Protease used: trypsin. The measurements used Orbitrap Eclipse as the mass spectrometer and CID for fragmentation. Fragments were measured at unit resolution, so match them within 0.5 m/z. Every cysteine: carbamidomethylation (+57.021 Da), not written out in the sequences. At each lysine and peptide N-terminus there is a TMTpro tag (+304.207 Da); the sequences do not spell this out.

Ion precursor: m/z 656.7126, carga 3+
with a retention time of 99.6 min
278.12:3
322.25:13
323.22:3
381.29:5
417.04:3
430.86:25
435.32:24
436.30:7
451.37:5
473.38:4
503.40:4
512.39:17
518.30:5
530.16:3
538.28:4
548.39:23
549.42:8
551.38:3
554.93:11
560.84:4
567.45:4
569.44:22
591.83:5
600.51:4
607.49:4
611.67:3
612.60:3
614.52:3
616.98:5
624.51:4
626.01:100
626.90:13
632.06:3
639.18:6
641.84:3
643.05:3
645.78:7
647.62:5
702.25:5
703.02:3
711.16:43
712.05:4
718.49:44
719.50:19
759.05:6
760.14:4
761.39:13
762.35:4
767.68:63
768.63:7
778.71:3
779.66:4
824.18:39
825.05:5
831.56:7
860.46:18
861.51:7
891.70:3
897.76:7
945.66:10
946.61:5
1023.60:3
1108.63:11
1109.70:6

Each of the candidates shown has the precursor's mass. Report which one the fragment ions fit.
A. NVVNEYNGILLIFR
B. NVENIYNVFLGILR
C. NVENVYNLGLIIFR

Result: C, NVENVYNLGLIIFR. Ion matches (b and y): 12 for A, 4 for B and 14 for C.

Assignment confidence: 99%
What each peak is: {"y2": 322.25, "b5++": 430.86, "y3": 435.32, "y3 isotope": 436.30, "y8++": 473.38, "b6++": 512.39, "b2": 518.30, "y4": 548.39, "y4 isotope": 549.42, "y9++": 554.93, "b7++": 569.44, "b8++": 626.01, "b10++": 711.16, "y6": 718.49, "y6 isotope": 719.50, "b4": 761.39, "b4 isotope": 762.35, "b11++": 767.68, "b12++": 824.18, "y7": 831.56, "b5": 860.46, "b5 isotope": 861.51, "y8": 945.66, "y8 isotope": 946.61, "b6": 1023.60, "y9": 1108.63, "y9 isotope": 1109.70}